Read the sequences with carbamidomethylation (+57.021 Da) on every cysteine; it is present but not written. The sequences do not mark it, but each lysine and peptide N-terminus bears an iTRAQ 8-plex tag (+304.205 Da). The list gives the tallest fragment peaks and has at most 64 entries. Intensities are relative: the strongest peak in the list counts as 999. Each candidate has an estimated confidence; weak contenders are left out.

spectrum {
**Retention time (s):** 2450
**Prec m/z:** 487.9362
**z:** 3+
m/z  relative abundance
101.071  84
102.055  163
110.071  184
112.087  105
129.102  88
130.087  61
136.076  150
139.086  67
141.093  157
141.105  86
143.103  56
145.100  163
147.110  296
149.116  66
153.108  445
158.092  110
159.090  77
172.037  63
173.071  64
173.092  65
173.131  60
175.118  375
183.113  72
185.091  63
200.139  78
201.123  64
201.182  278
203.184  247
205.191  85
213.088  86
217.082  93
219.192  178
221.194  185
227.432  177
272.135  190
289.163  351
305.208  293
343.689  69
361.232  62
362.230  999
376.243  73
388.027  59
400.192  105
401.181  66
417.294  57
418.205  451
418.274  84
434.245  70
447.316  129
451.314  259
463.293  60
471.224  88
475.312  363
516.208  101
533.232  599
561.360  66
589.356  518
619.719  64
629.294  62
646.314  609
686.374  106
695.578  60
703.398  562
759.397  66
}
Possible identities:
1) GLNNLLDENR (confidence 99%)
Mods: only the fixed ones; Monoisotopic mass: 1460.7890 Da; Mass error: -1.5 ppm; Intensity explained: 54%; Source protein: Cullin-4B (CUL4B, A0A452FK65); Protein positions: 574-583; Neutral mass: 1460.787 Da
Peak identities:
  175.118 y_1
  289.163 y_2
  418.205 y_3
  533.232 y_4
  646.314 y_5
  759.397 y_6
  362.230 b_1
  475.312 b_2
  589.356 b_3
  703.398 b_4
  158.092 y_1-NH3
  272.135 y_2-NH3
  400.192 y_3-H2O
  401.181 y_3-NH3
  516.208 y_4-NH3
  629.294 y_5-NH3
  686.374 b_4-NH3
  447.316 a_2
  561.360 a_3
  102.055 imm(E)
  112.087 imm(R-NH3)

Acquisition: The sample is from Capra hircus. Experimental condition: strain: Anhui white goat; material: ovary; itraq mix: prepubertal and pubertal ovaries. Proteins were digested with trypsin. The spectra were recorded on Q Exactive HF.